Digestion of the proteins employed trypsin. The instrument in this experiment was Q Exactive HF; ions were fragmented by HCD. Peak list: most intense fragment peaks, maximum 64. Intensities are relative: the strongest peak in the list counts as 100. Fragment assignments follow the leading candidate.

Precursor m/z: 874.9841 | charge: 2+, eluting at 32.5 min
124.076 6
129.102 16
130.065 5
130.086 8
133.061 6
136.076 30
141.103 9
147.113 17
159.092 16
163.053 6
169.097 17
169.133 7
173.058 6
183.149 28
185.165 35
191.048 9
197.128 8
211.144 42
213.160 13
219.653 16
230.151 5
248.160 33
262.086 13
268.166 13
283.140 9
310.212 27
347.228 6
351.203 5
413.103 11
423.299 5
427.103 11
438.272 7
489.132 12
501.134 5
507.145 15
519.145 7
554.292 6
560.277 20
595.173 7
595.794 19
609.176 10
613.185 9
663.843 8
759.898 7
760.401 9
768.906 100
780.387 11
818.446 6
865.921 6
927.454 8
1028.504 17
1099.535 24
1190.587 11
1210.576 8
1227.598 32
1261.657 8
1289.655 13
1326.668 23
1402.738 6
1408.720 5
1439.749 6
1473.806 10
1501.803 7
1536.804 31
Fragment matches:
y1 147.113
y2 248.160
y3 347.228
y7 780.387
y8 927.454
y9 1028.504
y10 1099.535
y11 1227.598
y12 1326.668
y12(2+) 663.843
y13 1439.749
y14 1536.804
y14(2+) 768.906
y15(2+) 818.446
b2 213.160
b3 310.212
b4 423.299
b13 1402.738
b14 1501.803
y1-H2O 129.102
y1-NH3 130.086
y2-H2O 230.151
y11-NH3 1210.576
y14-H2O(2+) 759.898
a2 185.165
a14 1473.806
internal VP-CO 169.133
internal PL-CO 183.149
internal VP 197.128
internal PL 211.144
internal PLVQ 438.272
y14-H2O(2+) 13C 760.401
Best candidate: LVPLVQATFPENAVTK, carrying a sodium ion in place of a proton (+21.982 Da) at an undetermined site (0.90)
Neutral mass: 1747.954 Da